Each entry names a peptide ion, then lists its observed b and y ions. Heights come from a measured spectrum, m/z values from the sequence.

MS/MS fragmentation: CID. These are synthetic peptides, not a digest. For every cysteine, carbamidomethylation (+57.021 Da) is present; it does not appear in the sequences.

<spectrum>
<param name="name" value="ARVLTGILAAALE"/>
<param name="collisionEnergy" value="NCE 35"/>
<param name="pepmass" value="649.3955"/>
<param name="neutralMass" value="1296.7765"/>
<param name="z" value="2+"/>
<ions>
  <p MZ="261.145" ab="0.110" ann="y2"/>
  <p MZ="327.214" ab="0.020" ann="b3"/>
  <p MZ="332.182" ab="0.050" ann="y3"/>
  <p MZ="403.219" ab="0.050" ann="y4"/>
  <p MZ="440.298" ab="0.040" ann="b4"/>
  <p MZ="448.290" ab="0.020" ann="b9^2"/>
  <p MZ="474.256" ab="0.070" ann="y5"/>
  <p MZ="483.808" ab="0.150" ann="b10^2"/>
  <p MZ="519.327" ab="0.670" ann="b11^2"/>
  <p MZ="541.346" ab="0.030" ann="b5"/>
  <p MZ="575.869" ab="1.000" ann="b12^2"/>
  <p MZ="587.340" ab="0.120" ann="y6"/>
  <p MZ="598.367" ab="0.080" ann="b6"/>
  <p MZ="613.877" ab="0.030" ann="y12^2"/>
  <p MZ="711.451" ab="0.130" ann="b7"/>
  <p MZ="757.445" ab="0.020" ann="y8"/>
  <p MZ="824.535" ab="0.120" ann="b8"/>
  <p MZ="858.493" ab="0.030" ann="y9"/>
  <p MZ="895.572" ab="0.140" ann="b9"/>
  <p MZ="966.609" ab="0.180" ann="b10"/>
  <p MZ="1037.647" ab="0.450" ann="b11"/>
  <p MZ="1150.731" ab="0.050" ann="b12"/>
</ions>
</spectrum>

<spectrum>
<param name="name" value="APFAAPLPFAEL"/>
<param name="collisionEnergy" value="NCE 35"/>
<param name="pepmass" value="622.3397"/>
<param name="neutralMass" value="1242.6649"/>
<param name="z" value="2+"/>
<ions>
  <p MZ="261.145" ab="0.070" ann="y2"/>
  <p MZ="316.166" ab="0.070" ann="b3"/>
  <p MZ="332.182" ab="0.070" ann="y3"/>
  <p MZ="387.203" ab="0.123" ann="b4"/>
  <p MZ="458.240" ab="0.491" ann="b5"/>
  <p MZ="479.250" ab="0.053" ann="y4"/>
  <p MZ="555.293" ab="0.070" ann="b6"/>
  <p MZ="576.303" ab="0.930" ann="y5"/>
  <p MZ="668.377" ab="1.000" ann="b7"/>
  <p MZ="689.387" ab="0.018" ann="y6"/>
  <p MZ="786.440" ab="0.333" ann="y7"/>
  <p MZ="857.477" ab="0.105" ann="y8"/>
  <p MZ="912.498" ab="0.140" ann="b9"/>
  <p MZ="928.514" ab="0.035" ann="y9"/>
  <p MZ="983.535" ab="0.263" ann="b10"/>
  <p MZ="1112.578" ab="0.263" ann="b11"/>
</ions>
</spectrum>

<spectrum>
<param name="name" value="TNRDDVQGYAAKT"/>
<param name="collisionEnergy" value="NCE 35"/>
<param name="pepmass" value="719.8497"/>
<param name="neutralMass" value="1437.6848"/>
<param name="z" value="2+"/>
<ions>
  <p MZ="248.160" ab="0.050" ann="y2"/>
  <p MZ="319.198" ab="0.030" ann="y3"/>
  <p MZ="369.693" ab="0.010" ann="y7^2"/>
  <p MZ="372.199" ab="0.110" ann="b3"/>
  <p MZ="390.235" ab="0.070" ann="y4"/>
  <p MZ="415.194" ab="0.020" ann="b7^2"/>
  <p MZ="419.227" ab="0.020" ann="y8^2"/>
  <p MZ="443.704" ab="0.020" ann="b8^2"/>
  <p MZ="487.226" ab="0.120" ann="b4"/>
  <p MZ="525.236" ab="0.070" ann="b9^2"/>
  <p MZ="534.254" ab="0.030" ann="y10^2"/>
  <p MZ="553.298" ab="0.030" ann="y5"/>
  <p MZ="560.755" ab="0.100" ann="b10^2"/>
  <p MZ="596.273" ab="0.050" ann="b11^2"/>
  <p MZ="602.253" ab="0.240" ann="b5"/>
  <p MZ="610.320" ab="0.080" ann="y6"/>
  <p MZ="612.304" ab="0.020" ann="y11^2"/>
  <p MZ="660.321" ab="0.140" ann="b12^2"/>
  <p MZ="669.326" ab="0.220" ann="y12^2"/>
  <p MZ="701.321" ab="1.000" ann="b6"/>
  <p MZ="738.378" ab="0.020" ann="y7"/>
  <p MZ="829.380" ab="0.230" ann="b7"/>
  <p MZ="837.446" ab="0.130" ann="y8"/>
  <p MZ="886.401" ab="0.090" ann="b8"/>
  <p MZ="952.473" ab="0.060" ann="y9"/>
  <p MZ="1049.465" ab="0.260" ann="b9"/>
  <p MZ="1067.500" ab="0.020" ann="y10"/>
  <p MZ="1120.502" ab="0.380" ann="b10"/>
  <p MZ="1191.539" ab="0.780" ann="b11"/>
</ions>
</spectrum>

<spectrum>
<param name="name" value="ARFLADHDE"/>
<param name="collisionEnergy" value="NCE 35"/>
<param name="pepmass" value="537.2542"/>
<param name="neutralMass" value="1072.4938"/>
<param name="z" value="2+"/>
<ions>
  <p MZ="228.146" ab="0.020" ann="b2"/>
  <p MZ="244.653" ab="0.010" ann="b4^2"/>
  <p MZ="263.087" ab="0.050" ann="y2"/>
  <p MZ="400.146" ab="0.100" ann="y3"/>
  <p MZ="406.214" ab="0.210" ann="b7^2"/>
  <p MZ="463.728" ab="1.000" ann="b8^2"/>
  <p MZ="488.298" ab="0.060" ann="b4"/>
  <p MZ="501.736" ab="0.010" ann="y8^2"/>
  <p MZ="515.173" ab="0.060" ann="y4"/>
  <p MZ="559.335" ab="0.080" ann="b5"/>
  <p MZ="586.210" ab="0.030" ann="y5"/>
  <p MZ="674.362" ab="0.270" ann="b6"/>
  <p MZ="699.294" ab="0.020" ann="y6"/>
  <p MZ="811.421" ab="0.120" ann="b7"/>
  <p MZ="846.363" ab="0.040" ann="y7"/>
</ions>
</spectrum>

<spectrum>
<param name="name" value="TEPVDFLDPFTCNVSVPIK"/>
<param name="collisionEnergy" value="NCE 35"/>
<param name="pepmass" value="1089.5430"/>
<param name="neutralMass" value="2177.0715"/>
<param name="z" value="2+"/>
<ions>
  <p MZ="357.250" ab="0.230" ann="y3"/>
  <p MZ="456.318" ab="0.030" ann="y4"/>
  <p MZ="542.246" ab="0.030" ann="b5"/>
  <p MZ="543.350" ab="0.080" ann="y5"/>
  <p MZ="642.419" ab="0.020" ann="y6"/>
  <p MZ="688.848" ab="0.060" ann="y12^2"/>
  <p MZ="689.314" ab="0.060" ann="b6"/>
  <p MZ="756.461" ab="0.030" ann="y7"/>
  <p MZ="802.398" ab="0.120" ann="b7"/>
  <p MZ="916.492" ab="0.070" ann="y8"/>
  <p MZ="917.425" ab="0.280" ann="b8"/>
  <p MZ="974.498" ab="1.000" ann="y17^2"/>
  <p MZ="1017.540" ab="0.080" ann="y9"/>
  <p MZ="1039.019" ab="0.020" ann="y18^2"/>
  <p MZ="1161.546" ab="0.040" ann="b10"/>
  <p MZ="1164.608" ab="0.020" ann="y10"/>
  <p MZ="1261.661" ab="0.850" ann="y11"/>
  <p MZ="1262.594" ab="0.460" ann="b11"/>
  <p MZ="1376.688" ab="0.480" ann="y12"/>
  <p MZ="1422.625" ab="0.020" ann="b12"/>
  <p MZ="1489.772" ab="0.150" ann="y13"/>
  <p MZ="1536.667" ab="0.010" ann="b13"/>
  <p MZ="1635.736" ab="0.070" ann="b14"/>
  <p MZ="1636.840" ab="0.120" ann="y14"/>
  <p MZ="1722.768" ab="0.020" ann="b15"/>
  <p MZ="1751.867" ab="0.070" ann="y15"/>
  <p MZ="1821.836" ab="0.310" ann="b16"/>
</ions>
</spectrum>

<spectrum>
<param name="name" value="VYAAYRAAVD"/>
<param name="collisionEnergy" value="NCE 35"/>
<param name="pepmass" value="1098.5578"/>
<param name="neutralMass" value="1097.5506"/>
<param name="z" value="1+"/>
<ions>
  <p MZ="334.176" ab="0.010" ann="b3"/>
  <p MZ="405.213" ab="0.020" ann="b4"/>
  <p MZ="531.289" ab="0.010" ann="y5"/>
  <p MZ="568.277" ab="0.020" ann="b5"/>
  <p MZ="694.352" ab="0.020" ann="y6"/>
  <p MZ="724.378" ab="0.230" ann="b6"/>
  <p MZ="765.389" ab="0.030" ann="y7"/>
  <p MZ="795.415" ab="0.060" ann="b7"/>
  <p MZ="836.426" ab="0.020" ann="y8"/>
  <p MZ="866.452" ab="0.210" ann="b8"/>
  <p MZ="965.520" ab="1.000" ann="b9"/>
  <p MZ="999.489" ab="0.010" ann="y9"/>
</ions>
</spectrum>

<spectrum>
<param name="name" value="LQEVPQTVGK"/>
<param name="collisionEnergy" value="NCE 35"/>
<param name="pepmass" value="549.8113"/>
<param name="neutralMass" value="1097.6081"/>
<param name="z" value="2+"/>
<ions>
  <p MZ="204.134" ab="0.050" ann="y2"/>
  <p MZ="242.150" ab="0.450" ann="b2"/>
  <p MZ="303.203" ab="0.020" ann="y3"/>
  <p MZ="315.184" ab="0.020" ann="y6^2"/>
  <p MZ="371.193" ab="0.250" ann="b3"/>
  <p MZ="404.250" ab="0.040" ann="y4"/>
  <p MZ="470.261" ab="0.430" ann="b4"/>
  <p MZ="493.269" ab="0.110" ann="y9^2"/>
  <p MZ="532.309" ab="0.130" ann="y5"/>
  <p MZ="629.362" ab="0.930" ann="y6"/>
  <p MZ="695.372" ab="0.020" ann="b6"/>
  <p MZ="728.430" ab="0.300" ann="y7"/>
  <p MZ="796.420" ab="0.010" ann="b7"/>
  <p MZ="857.473" ab="1.000" ann="y8"/>
  <p MZ="895.488" ab="0.070" ann="b8"/>
  <p MZ="952.510" ab="0.010" ann="b9"/>
</ions>
</spectrum>

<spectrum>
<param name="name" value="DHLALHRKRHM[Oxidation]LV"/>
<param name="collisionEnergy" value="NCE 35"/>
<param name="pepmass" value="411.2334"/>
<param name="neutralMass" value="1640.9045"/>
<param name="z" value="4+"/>
<ions>
  <p MZ="231.170" ab="0.015" ann="y2"/>
  <p MZ="253.093" ab="0.209" ann="b2"/>
  <p MZ="364.878" ab="0.030" ann="y8^3"/>
  <p MZ="366.177" ab="0.388" ann="b3"/>
  <p MZ="378.206" ab="0.358" ann="y3"/>
  <p MZ="400.234" ab="0.642" ann="y6^2"/>
  <p MZ="402.573" ab="0.507" ann="y9^3"/>
  <p MZ="422.233" ab="0.045" ann="b7^2"/>
  <p MZ="426.252" ab="0.060" ann="y10^3"/>
  <p MZ="437.214" ab="0.030" ann="b4"/>
  <p MZ="463.947" ab="0.642" ann="y11^3"/>
  <p MZ="471.254" ab="0.060" ann="b11^3"/>
  <p MZ="478.285" ab="0.075" ann="y7^2"/>
  <p MZ="509.633" ab="1.000" ann="y12^3"/>
  <p MZ="515.265" ab="0.612" ann="y4"/>
  <p MZ="546.814" ab="0.045" ann="y8^2"/>
  <p MZ="603.356" ab="0.030" ann="y9^2"/>
  <p MZ="638.875" ab="0.030" ann="y10^2"/>
</ions>
</spectrum>